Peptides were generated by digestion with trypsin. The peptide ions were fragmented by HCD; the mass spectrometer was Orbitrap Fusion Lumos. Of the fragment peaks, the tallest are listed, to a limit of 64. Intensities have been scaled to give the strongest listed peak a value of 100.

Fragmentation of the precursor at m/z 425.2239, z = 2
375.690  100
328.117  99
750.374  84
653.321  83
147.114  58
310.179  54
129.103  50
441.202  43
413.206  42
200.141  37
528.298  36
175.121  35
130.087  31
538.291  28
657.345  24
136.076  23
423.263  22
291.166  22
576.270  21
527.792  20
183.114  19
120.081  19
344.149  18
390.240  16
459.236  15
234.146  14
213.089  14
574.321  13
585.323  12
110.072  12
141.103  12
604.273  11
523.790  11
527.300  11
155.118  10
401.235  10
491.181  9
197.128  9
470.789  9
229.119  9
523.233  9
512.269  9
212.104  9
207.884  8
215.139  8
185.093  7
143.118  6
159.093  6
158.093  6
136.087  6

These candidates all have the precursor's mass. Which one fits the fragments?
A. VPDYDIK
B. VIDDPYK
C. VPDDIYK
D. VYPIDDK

The answer is C.

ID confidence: 99%
Ion assignments: [(147.11, "y1 +K"), (310.18, "y2 +Y"), (423.26, "y3 +I"), (538.29, "y4 +D"), (653.32, "y5 +D"), (750.37, "y6 +P"), (375.69, "y6++"), (197.13, "b2 +VP"), (129.10, "y1-H2O"), (130.09, "y1-NH3"), (328.12, "internal-PDD"), (344.15, "internal-DDI"), (441.20, "internal-PDDI"), (136.08, "immonium Y")]